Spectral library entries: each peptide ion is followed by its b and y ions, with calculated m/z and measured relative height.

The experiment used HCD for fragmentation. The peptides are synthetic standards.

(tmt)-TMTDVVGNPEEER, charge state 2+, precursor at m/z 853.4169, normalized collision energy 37
175.119 Th, 61 [y1]
304.162 Th, 39 [y2]
331.218 Th, 43 [b1]
433.204 Th, 21 [y3]
462.258 Th, 20 [b2]
563.306 Th, 10 [b3]
659.299 Th, 25 [y5]
678.333 Th, 100 [b4]
773.342 Th, 5 [y6]
777.401 Th, 42 [b5]
830.364 Th, 20 [y7]
876.470 Th, 24 [b6]
929.432 Th, 17 [y8]
933.491 Th, 18 [b7]
1028.501 Th, 51 [y9]
1047.534 Th, 27 [b8]
1143.528 Th, 12 [y10]
1244.575 Th, 15 [y11]
1273.630 Th, 3 [b10]
1375.616 Th, 12 [y12]
1402.672 Th, 2 [b11]

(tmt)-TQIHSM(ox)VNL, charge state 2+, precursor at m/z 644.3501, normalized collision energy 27
246.145 Th, 7 [y2]
331.218 Th, 1 [b1]
345.213 Th, 6 [y3]
355.213 Th, 6 [b4²⁺]
398.729 Th, 14 [b5²⁺]
459.276 Th, 6 [b2]
472.247 Th, 74 [b6²⁺]
492.249 Th, 3 [y4]
521.781 Th, 85 [b7²⁺]
572.361 Th, 17 [b3]
578.803 Th, 100 [b8²⁺]
709.419 Th, 28 [b4]
716.340 Th, 6 [y6]
796.451 Th, 7 [b5]
943.487 Th, 3 [b6]
1042.555 Th, 1 [b7]

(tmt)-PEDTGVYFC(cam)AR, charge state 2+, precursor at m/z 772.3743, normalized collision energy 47
175.119 Th, 100 [y1]
246.156 Th, 26 [y2]
406.187 Th, 10 [y3]
456.266 Th, 26 [b2]
553.255 Th, 18 [y4]
571.292 Th, 71 [b3]
672.340 Th, 18 [b4]
716.318 Th, 7 [y5]
729.362 Th, 89 [b5]
828.430 Th, 32 [b6]
872.408 Th, 7 [y7]
973.456 Th, 22 [y8]
991.493 Th, 6 [b7]

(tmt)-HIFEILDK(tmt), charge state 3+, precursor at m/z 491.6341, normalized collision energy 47
184.118 Th, 3 [b1²⁺]
240.660 Th, 3 [b2²⁺]
314.194 Th, 2 [b3²⁺]
367.229 Th, 100 [b1]
376.276 Th, 45 [y1]
378.716 Th, 3 [b4²⁺]
480.313 Th, 44 [b2]
491.303 Th, 37 [y2]
604.387 Th, 14 [y3]
627.382 Th, 12 [b3]
717.471 Th, 2 [y4]
756.424 Th, 10 [b4]

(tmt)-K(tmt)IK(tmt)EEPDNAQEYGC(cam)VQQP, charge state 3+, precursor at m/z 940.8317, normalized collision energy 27
116.071 Th, 37 [y1]
244.129 Th, 22 [y2]
372.188 Th, 22 [y3]
587.428 Th, 7 [b1]
593.910 Th, 7 [b4²⁺]
658.431 Th, 29 [b5²⁺]
764.471 Th, 49 [b7²⁺]
821.493 Th, 15 [b8²⁺]
857.011 Th, 15 [b9²⁺]
921.040 Th, 44 [b10²⁺]
985.562 Th, 78 [b11²⁺]
1067.093 Th, 59 [b12²⁺]
1095.604 Th, 37 [b13²⁺]
1175.619 Th, 76 [b14²⁺]
1225.154 Th, 90 [b15²⁺]
1289.183 Th, 100 [b16²⁺]
1353.212 Th, 20 [b17²⁺]

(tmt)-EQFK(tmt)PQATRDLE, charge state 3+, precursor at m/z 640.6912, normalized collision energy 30
148.060 Th, 9 [y1]
261.145 Th, 4 [y2]
359.213 Th, 16 [b1]
465.238 Th, 3 [y8²⁺]
487.271 Th, 7 [b2]
496.302 Th, 100 [b4²⁺]
532.273 Th, 2 [y4]
544.829 Th, 2 [b5²⁺]
608.858 Th, 15 [b6²⁺]
633.320 Th, 2 [y5]
634.340 Th, 4 [b3]
643.867 Th, 5 [y9²⁺]
644.377 Th, 12 [b7²⁺]
694.901 Th, 5 [b8²⁺]
704.357 Th, 4 [y6]
717.401 Th, 6 [y10²⁺]
781.430 Th, 11 [y11²⁺]
832.416 Th, 1 [y7]
929.469 Th, 20 [y8]
991.598 Th, 1 [b4]

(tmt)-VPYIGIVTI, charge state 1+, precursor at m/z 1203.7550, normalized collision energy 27
233.150 Th, 2 [y2]
329.239 Th, 89 [b1]
332.218 Th, 2 [y3]
426.291 Th, 4 [b2]
589.355 Th, 30 [b3]
615.408 Th, 11 [y6]
702.439 Th, 73 [b4]
759.460 Th, 34 [b5]
872.544 Th, 90 [b6]
875.524 Th, 99 [y8]
971.613 Th, 100 [b7]
1072.660 Th, 40 [b8]

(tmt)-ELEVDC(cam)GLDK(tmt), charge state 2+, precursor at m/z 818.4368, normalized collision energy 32
359.213 Th, 51 [b1]
376.276 Th, 100 [y1]
472.297 Th, 29 [b2]
491.303 Th, 19 [y2]
601.339 Th, 61 [b3]
604.387 Th, 5 [y3]
661.408 Th, 16 [y4]
700.408 Th, 28 [b4]
815.435 Th, 68 [b5]
821.439 Th, 55 [y5]
936.466 Th, 34 [y6]
975.465 Th, 10 [b6]
1032.487 Th, 12 [b7]
1035.534 Th, 24 [y7]
1145.571 Th, 12 [b8]
1164.577 Th, 18 [y8]
1260.598 Th, 49 [b9]
1277.661 Th, 25 [y9]

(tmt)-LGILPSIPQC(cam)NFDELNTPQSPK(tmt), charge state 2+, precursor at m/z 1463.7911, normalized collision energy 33
343.254 Th, 11 [b1]
376.276 Th, 7 [y1]
400.276 Th, 15 [b2]
473.328 Th, 56 [y2]
513.360 Th, 59 [b3]
560.361 Th, 24 [y3]
626.444 Th, 100 [b4]
688.419 Th, 2 [y4]
723.497 Th, 3 [b5]
785.472 Th, 81 [y5]
810.529 Th, 30 [b6]
886.520 Th, 15 [y6]
923.613 Th, 56 [b7]
1000.562 Th, 12 [y7]
1002.488 Th, 8 [y15²⁺]
1113.646 Th, 6 [y8]
1148.724 Th, 2 [b9]
1151.073 Th, 4 [y18²⁺]
1207.615 Th, 2 [y19²⁺]
1242.689 Th, 8 [y9]
1308.755 Th, 1 [b10]
1357.716 Th, 3 [y10]
1504.785 Th, 1 [y11]
1684.893 Th, 2 [b13]